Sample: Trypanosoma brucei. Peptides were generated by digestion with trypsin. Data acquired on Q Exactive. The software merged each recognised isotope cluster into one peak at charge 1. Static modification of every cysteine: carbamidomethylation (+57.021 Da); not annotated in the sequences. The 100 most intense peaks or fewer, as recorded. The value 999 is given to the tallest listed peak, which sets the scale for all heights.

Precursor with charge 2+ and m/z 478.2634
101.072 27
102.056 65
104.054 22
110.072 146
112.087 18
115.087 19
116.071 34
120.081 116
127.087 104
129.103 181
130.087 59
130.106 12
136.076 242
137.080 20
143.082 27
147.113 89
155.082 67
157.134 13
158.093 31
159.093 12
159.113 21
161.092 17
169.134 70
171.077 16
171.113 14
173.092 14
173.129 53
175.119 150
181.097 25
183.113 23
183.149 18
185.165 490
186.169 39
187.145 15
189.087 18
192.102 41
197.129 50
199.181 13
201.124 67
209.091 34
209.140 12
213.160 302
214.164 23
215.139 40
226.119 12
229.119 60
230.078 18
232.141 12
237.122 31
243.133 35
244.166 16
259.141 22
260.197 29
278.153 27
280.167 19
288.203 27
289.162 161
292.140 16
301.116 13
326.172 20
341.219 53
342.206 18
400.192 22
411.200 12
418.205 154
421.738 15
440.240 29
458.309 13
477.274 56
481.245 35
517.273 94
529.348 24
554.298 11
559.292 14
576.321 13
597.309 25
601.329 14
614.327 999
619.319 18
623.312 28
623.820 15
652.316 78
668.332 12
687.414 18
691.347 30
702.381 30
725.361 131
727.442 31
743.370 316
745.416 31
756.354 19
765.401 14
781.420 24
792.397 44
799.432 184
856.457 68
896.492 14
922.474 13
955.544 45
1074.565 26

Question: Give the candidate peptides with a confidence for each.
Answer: VLEPVEGGR, 99%

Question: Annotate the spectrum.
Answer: y1 (175.119), y2 (232.141), y3 (289.162), y4 (418.205), y5 (517.273), y5++ (259.141), y6 (614.327), y7 (743.370), y8 (856.457), b2 (213.160), b3 (342.206), y1-NH3 (158.093), y4-H2O (400.192), y7-H2O (725.361), a2 (185.165), int. PV-CO (169.134), int. PV (197.129), int. VE-CO (201.124), int. LE-CO (215.139), int. VE (229.119), int. LE (243.133), int. EPV (326.172), immonium E (102.056), immonium R-NH3 (112.087), a2 isotope (186.169), b2 isotope (214.164)